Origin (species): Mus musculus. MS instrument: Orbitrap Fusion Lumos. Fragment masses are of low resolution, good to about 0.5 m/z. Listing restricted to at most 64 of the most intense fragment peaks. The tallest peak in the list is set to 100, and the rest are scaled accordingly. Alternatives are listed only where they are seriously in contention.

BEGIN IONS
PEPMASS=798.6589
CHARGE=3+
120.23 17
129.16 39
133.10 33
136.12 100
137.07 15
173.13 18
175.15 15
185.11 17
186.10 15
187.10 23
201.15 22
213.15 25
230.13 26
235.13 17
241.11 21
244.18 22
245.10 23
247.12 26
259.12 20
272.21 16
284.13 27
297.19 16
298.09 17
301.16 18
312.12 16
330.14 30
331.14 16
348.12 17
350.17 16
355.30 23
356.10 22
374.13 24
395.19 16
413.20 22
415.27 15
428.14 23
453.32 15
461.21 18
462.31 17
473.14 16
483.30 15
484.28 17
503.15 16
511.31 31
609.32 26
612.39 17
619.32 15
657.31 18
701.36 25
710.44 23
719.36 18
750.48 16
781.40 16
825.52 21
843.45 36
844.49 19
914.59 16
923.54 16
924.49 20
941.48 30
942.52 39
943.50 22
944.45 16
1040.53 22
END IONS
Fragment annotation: no ion series assigned
Peptide matches: not identified
Neutral mass: 2392.955 Da